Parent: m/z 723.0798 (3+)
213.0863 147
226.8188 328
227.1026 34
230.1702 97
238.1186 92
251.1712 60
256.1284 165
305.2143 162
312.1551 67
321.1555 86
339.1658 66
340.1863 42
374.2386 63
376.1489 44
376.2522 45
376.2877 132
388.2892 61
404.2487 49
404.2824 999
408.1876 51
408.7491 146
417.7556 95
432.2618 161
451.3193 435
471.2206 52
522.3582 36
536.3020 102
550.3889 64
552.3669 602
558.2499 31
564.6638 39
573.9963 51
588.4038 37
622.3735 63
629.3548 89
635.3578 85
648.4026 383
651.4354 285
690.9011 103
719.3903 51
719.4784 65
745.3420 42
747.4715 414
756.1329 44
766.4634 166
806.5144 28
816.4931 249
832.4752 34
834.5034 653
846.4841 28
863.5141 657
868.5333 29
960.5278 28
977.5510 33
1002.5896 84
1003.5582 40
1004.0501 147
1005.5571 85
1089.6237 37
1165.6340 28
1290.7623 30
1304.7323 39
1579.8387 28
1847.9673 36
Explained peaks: {"213.0863": "internal PD", "238.1186": "internal SPA-H2O", "256.1284": "internal SPA", "305.2143": "whole tag", "312.1551": "internal PDV", "376.2877": "a1", "404.2824": "b1", "432.2618": "y5++", "451.3193": "y1", "471.2206": "internal PASTN", "552.3669": "y2", "648.4026": "b3", "651.4354": "y3", "719.4784": "a4", "747.4715": "b4", "766.4634": "y4", "816.4931": "b5-H2O", "834.5034": "b5", "846.4841": "y5-NH3", "863.5141": "y5", "960.5278": "y6-NH3", "977.5510": "y6", "1002.5896": "b7", "1089.6237": "b8", "1165.6340": "y8"}
Call: (tmtpro)-VPFVSPASTNPDVTK(tmtpro)
Posterior probability: 99%
Mods: a TMTpro tag on the N-terminus and a TMTpro tag on K15
Elemental formula: C86[13C]14H161N19[15N]4O29
Precursor mass error: -0.3 ppm
Explained intensity: 70%
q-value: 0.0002
Protein match: Branched-chain amino acid ABC transporter, amino acid-binding protein (Bd3385, Q6MHZ9)
Species: Bdellovibrio bacteriovorus
Stretches of unproven order: P2-F3, P6-A7

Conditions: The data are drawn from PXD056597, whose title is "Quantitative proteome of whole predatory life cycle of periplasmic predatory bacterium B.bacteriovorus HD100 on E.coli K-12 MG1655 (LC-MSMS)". Taxon: Bdellovibrio bacteriovorus HD100. Conditions of this sample: strain: HD100 and K-12 MG1655; material: cell pellet; genotype: wild type; medium: Ca/HEPES buffer. Cleavage enzyme: trypsin. Mass spectrometer used: Orbitrap Fusion Lumos.